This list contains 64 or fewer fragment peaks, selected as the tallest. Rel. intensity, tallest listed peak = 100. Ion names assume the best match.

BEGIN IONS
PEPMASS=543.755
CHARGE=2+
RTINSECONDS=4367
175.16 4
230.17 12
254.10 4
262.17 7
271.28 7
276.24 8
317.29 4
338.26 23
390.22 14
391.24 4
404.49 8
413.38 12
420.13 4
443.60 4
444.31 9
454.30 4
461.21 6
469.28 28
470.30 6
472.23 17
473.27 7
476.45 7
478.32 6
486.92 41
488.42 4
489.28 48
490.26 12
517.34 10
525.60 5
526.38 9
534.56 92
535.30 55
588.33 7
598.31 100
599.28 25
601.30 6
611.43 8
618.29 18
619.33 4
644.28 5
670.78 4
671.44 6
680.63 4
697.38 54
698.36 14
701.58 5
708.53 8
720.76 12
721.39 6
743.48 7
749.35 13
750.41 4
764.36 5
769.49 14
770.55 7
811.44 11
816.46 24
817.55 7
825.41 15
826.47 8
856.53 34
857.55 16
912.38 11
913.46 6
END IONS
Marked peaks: y1+ +R at 175.16, y2+ +Y at 338.26, y3+ +M at 469.28, y4+ +E at 598.31, y5+ +V at 697.38, y6+ +Q at 825.41, y6++ at 413.38, y7++ +F at 486.92, b3+ +GGF at 262.17, b4+ +Q at 390.22, b5+ +V at 489.28, b6+ +E at 618.29, b7+ +M at 749.35, b8+ +Y at 912.38, b5-NH3+ at 472.23, b6-NH3+ at 601.30, a7+ at 721.39, parent-H2O++ at 534.56, b4+ iso1 at 391.24, y3+ iso1 at 470.30, b5-NH3+ iso1 at 473.27, b5+ iso1 at 490.26, y4+ iso1 at 599.28, b6+ iso1 at 619.33, y5+ iso1 at 698.36, b7+ iso1 at 750.41, y6+ iso1 at 826.47, b8+ iso1 at 913.46
Rank 1: GGFQVEMYR
Confidence: very high, 99%
Modifications: none
Chemical formula: C48H71N13O14S
Calculated mass: 1085.4964 Da
Intensity explained: 63%
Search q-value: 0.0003
Measured neutral mass: 1085.495 Da
Order not shown by the fragments: none

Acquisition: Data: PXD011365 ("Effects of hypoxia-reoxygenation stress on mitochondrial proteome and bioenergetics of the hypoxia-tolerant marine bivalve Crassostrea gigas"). The sample under study is from Magallana gigas. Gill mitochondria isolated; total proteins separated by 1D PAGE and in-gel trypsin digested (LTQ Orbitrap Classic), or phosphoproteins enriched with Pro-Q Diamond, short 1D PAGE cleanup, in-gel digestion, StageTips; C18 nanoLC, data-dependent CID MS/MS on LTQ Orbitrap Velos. The sample: material: gill mitochondria; extract: phosphoprotein-enriched mitochondrial proteins. The protease here was trypsin. Precursor fragmentation: CID. Low-resolution MS/MS; allow 0.5 m/z on fragment masses.